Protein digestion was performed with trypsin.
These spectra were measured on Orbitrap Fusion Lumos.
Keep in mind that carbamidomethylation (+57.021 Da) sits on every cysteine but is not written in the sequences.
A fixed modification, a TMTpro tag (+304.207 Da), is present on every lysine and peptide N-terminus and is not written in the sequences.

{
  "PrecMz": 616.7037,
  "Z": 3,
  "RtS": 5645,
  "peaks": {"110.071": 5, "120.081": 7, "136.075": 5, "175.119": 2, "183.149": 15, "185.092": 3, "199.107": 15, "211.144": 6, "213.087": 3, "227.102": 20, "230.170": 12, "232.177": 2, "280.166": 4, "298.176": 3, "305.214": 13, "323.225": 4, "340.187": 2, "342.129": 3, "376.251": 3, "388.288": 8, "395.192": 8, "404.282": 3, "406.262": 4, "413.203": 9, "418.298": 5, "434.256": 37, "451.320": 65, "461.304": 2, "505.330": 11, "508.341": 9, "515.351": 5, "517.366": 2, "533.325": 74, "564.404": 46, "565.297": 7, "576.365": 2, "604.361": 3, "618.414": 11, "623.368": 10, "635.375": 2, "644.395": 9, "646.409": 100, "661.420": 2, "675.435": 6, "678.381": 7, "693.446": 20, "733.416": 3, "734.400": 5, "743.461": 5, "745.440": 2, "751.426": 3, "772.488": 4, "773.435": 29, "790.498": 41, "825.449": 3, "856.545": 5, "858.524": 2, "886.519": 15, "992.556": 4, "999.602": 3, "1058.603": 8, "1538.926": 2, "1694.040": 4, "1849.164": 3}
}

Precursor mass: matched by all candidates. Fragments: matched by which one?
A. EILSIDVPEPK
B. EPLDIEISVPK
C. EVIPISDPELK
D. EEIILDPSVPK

C

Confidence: high
Interpreted peaks: 451.32 y1, 564.40 y2, 693.45 y3, 790.50 y4, 992.56 y6, 434.26 b1, 533.33 b2, 646.41 b3, 743.46 b4, 856.55 b5, 1058.60 b7, 675.44 y3-18, 772.49 y4-18, 406.26 a1, 505.33 a2, 618.41 a3, 183.15 int. IP-28, 185.09 int. DP-28, 199.11 int. PE-28, 211.14 int. IP, 213.09 int. DP, 227.10 int. PE, 280.17 int. PIS-18, 298.18 int. PIS, 340.19 int. PEL, 342.13 int. DPE, 413.20 int. PISD, 305.21 intact tag